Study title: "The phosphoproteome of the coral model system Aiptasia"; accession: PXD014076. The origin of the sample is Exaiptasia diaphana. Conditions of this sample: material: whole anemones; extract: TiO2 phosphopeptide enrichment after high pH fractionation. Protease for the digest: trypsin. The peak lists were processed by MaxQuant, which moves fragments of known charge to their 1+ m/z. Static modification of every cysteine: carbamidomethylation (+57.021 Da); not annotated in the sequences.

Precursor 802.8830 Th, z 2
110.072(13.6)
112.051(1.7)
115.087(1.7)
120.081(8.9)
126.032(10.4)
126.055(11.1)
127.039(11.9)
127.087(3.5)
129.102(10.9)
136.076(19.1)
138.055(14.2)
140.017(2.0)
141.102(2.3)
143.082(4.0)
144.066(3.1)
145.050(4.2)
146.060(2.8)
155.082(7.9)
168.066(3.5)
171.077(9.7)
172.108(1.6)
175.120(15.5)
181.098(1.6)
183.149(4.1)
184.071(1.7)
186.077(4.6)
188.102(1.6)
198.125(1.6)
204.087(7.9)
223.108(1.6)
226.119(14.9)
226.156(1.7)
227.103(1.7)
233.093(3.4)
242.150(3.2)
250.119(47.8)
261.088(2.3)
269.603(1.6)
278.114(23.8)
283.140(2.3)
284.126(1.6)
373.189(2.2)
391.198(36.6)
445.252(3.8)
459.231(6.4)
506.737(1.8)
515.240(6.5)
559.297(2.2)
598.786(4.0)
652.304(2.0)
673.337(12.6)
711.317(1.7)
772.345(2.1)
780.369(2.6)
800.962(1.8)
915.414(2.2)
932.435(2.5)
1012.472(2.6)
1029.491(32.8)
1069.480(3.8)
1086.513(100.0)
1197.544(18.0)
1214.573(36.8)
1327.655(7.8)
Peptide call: NYLQGPQMNNGNVR
Confidence: 99%
Monoisotopic mass: 1603.7525 Da
Error: -0.7 ppm
Intensity explained: 69%
Backbone bonds with an ion: 9 of 13
Source protein: Uncharacterized protein (A0A913YGY0)
Organism: Exaiptasia diaphana
Residues whose order the peaks leave open: N1-Y2, Q7-M8, G11-V13
Annotated peaks: y1 (175.12), y4 (445.25), y5 (559.30), y9 (1029.49), y10 (1086.51), y11 (1214.57), y12 (1327.66), b2 (278.11), b3 (391.20), b6 (673.34), b8 (932.44), y9-NH3 (1012.47), y9-NH3(2+) (506.74), y10-NH3 (1069.48), y11-NH3 (1197.54), b2-NH3 (261.09), b3-H2O (373.19), a2 (250.12), internal GP-CO (127.09), internal GP (155.08), internal PQ-CO (198.13), internal PQ (226.12), internal LQ (242.15), internal QGP (283.14), immonium Y (136.08)